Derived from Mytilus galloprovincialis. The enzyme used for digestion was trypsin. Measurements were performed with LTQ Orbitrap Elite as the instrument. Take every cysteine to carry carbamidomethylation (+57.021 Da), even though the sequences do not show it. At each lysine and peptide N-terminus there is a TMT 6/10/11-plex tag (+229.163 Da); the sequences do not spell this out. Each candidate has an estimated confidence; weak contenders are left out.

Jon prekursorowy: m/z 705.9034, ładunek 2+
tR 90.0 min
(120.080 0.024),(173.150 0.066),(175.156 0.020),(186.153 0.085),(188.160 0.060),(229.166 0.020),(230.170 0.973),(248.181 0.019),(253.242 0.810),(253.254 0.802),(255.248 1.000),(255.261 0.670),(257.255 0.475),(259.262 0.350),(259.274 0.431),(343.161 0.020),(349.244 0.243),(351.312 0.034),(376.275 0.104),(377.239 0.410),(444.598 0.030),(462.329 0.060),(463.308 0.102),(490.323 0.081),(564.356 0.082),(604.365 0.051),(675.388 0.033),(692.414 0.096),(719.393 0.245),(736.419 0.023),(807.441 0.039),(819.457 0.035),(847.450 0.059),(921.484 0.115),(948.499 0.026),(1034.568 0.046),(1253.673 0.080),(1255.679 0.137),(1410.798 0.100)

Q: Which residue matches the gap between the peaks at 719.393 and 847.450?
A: The observed gap, 128.057, agrees with the residue mass of glutamine (Q), 128.059.

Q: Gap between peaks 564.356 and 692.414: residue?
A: A residue mass of 128.059, that of glutamine (Q), matches the observed gap of 128.058.

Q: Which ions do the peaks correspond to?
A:
mz,ion
376.275,y1 +K
463.308,y2 +S
564.356,y3 +T
692.414,y4 +Q
807.441,y5 +D
921.484,y6 +N
1034.568,y7 +I
377.239,b1 +F
490.323,b2 +I
604.365,b3 +N
719.393,b4 +D
847.450,b5 +Q
948.499,b6 +T
675.388,y4-NH3
349.244,a1
462.329,a2
819.457,a5
1410.798,p
343.161,IND internal
120.080,immonium F
230.170,tag ion

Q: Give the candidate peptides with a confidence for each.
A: FINDQTSK 0.99

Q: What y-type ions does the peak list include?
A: y1, y2, y3, y4, y5, y6 and y7.

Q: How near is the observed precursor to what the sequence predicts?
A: With a calculated m/z of 705.9033, the error comes to +0.2 ppm.

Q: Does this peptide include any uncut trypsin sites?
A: The peptide contains none.

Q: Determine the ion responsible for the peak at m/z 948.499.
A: mz=948.499; ion=b6; description=the first 6 residues (FINDQT), charge 1+